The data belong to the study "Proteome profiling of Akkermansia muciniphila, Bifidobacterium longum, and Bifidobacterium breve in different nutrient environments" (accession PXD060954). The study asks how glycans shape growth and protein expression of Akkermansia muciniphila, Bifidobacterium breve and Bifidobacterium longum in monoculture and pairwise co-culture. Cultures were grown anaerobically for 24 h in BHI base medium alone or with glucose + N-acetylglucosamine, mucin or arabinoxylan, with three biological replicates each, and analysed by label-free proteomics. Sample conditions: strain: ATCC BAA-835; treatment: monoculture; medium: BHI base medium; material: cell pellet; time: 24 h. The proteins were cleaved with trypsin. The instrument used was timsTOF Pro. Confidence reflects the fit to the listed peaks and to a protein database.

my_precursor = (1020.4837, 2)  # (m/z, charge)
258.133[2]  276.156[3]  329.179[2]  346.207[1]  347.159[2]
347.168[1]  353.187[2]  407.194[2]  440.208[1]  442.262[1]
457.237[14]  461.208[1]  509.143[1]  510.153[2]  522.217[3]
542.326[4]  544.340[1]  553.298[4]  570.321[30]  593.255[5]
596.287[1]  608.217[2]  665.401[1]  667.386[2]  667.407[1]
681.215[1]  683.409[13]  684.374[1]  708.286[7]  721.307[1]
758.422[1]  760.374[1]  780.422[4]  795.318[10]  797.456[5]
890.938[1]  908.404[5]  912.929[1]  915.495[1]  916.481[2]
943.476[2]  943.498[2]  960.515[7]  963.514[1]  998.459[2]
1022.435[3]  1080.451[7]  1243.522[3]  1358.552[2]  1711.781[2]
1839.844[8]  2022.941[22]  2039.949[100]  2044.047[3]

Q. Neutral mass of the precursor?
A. Mass (neutral) 2038.953 Da, computed as (m/z − 1.00728) × 2.

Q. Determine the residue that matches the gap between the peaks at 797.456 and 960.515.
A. Spacing 163.059 -> tyrosine (Y), residue mass 163.063.

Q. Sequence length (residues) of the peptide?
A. 18 amino acid residues.

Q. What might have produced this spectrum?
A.
  SLQQILNYGDISDADMEK (99%)

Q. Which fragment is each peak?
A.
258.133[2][n/a]  276.156[3][y2+]  329.179[2][b3+]  346.207[1][n/a]  347.159[2][n/a]
347.168[1][n/a]  353.187[2][n/a]  407.194[2][y3+]  440.208[1][b4-NH3+]  442.262[1][n/a]
457.237[14][b4+]  461.208[1][n/a]  509.143[1][n/a]  510.153[2][n/a]  522.217[3][y4+]
542.326[4][a5+]  544.340[1][n/a]  553.298[4][b5-NH3+]  570.321[30][b5+]  593.255[5][y5+]
596.287[1][n/a]  608.217[2][n/a]  665.401[1][b6-H2O+]  667.386[2][n/a]  667.407[1][n/a]
681.215[1][n/a]  683.409[13][b6+]  684.374[1][n/a]  708.286[7][y6+]  721.307[1][n/a]
758.422[1][n/a]  760.374[1][n/a]  780.422[4][b7-NH3+]  795.318[10][y7+]  797.456[5][b7+]
890.938[1][n/a]  908.404[5][y8+]  912.929[1][n/a]  915.495[1][n/a]  916.481[2][n/a]
943.476[2][n/a]  943.498[2][b8-NH3+]  960.515[7][b8+]  963.514[1][n/a]  998.459[2][n/a]
1022.435[3][n/a]  1080.451[7][y10+]  1243.522[3][y11+]  1358.552[2][n/a]  1711.781[2][y15+]
1839.844[8][y16+]  2022.941[22][n/a]  2039.949[100][precursor+]  2044.047[3][n/a]

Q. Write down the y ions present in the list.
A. y2, y3, y4, y5, y6, y7, y8, y10, y11, y15 and y16.

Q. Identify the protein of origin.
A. Aspartyl/glutamyl-tRNA(Asn/Gln) amidotransferase subunit B (gatB, B2UMA7), residues 183 to 200.

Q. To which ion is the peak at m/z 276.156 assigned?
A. Peak at m/z 276.156, assigned y2+: the last 2 residues (EK), charge 1+.